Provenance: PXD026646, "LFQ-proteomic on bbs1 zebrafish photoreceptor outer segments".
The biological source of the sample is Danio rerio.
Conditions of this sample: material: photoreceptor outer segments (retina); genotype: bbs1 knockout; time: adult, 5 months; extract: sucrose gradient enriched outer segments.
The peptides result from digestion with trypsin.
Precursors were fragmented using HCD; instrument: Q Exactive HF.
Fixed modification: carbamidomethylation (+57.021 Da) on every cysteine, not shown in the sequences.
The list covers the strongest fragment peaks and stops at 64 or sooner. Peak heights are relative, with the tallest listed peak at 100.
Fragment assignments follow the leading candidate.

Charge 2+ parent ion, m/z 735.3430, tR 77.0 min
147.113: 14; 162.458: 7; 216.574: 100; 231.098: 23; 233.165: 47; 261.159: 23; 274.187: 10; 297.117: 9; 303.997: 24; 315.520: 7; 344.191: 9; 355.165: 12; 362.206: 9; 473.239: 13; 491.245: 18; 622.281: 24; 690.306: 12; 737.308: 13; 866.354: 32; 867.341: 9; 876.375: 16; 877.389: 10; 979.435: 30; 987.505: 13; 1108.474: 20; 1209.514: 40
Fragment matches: y6 = 622.281, y7 +D = 737.308, y8 +E = 866.354, y10 +EI = 1108.474, y11 +T = 1209.514, b2 +FI = 261.159, b3 +T = 362.206, b4 +E = 491.245, b8 = 979.435, b3-H2O = 344.191, b4-H2O = 473.239, a2 = 233.165, int TE = 231.098
Peptide call: FITEIEDMGGMAR
Chance of being right: 99%
Also possible: none found
Formula: C62H100N16O21S2
Calculated mass: 1468.6690 Da
Intensity explained: 55%
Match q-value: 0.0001
Species: Danio rerio
Neutral mass: 1468.671 Da
Residues whose order the peaks leave open: F1-I2, G9-R13